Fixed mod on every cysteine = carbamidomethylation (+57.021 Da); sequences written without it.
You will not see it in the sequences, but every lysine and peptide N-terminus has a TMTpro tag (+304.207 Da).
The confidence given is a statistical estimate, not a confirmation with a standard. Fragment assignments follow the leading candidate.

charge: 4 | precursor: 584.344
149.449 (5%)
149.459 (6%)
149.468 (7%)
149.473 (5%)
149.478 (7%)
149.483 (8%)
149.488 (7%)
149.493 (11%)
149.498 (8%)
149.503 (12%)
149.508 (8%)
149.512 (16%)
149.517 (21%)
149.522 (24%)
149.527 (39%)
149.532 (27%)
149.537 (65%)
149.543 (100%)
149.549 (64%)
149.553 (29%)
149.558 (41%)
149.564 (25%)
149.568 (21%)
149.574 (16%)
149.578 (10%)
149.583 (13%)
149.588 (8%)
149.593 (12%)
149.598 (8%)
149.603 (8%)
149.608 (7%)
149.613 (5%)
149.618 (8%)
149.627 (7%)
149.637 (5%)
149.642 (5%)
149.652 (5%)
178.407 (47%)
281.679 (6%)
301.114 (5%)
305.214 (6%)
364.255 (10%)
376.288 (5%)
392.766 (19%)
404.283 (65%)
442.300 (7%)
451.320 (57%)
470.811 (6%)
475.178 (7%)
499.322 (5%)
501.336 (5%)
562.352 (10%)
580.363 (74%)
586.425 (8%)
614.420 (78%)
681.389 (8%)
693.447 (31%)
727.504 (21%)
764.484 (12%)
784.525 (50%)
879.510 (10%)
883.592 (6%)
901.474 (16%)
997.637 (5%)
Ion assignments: {"451.32": "y1", "580.36": "y2", "693.45": "y3", "764.48": "y4", "879.51": "y5", "404.28": "b1", "501.34": "b2", "614.42": "b3", "727.50": "b4", "784.53": "b5", "883.59": "b6", "997.64": "b8", "562.35": "y2-H2O", "281.68": "y2-H2O++", "376.29": "a1", "586.43": "a3", "301.11": "GQD internal", "305.21": "whole tag"}
Proposed peptide: VPIIGVGGVSSGQDALEK 99%
Modified residues: only the fixed ones
Theoretical neutral mass: 2333.3452 Da
Explained intensity: 36%
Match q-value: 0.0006
Order not shown by the fragments: V9-Q13

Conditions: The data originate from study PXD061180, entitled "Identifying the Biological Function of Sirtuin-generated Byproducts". Organism: Homo sapiens. Sample details: strain: HCT116; material: cell lysate; extract: soluble fraction after 48-58 °C heat gradient; multiplexed treatments: water control, O-acetyl-ADP-ribose, ADP-ribose, nicotinamide, NAD, AMP (1 mM each). Digestion was done with trypsin. Instrument = Orbitrap Fusion Lumos; fragmentation = HCD.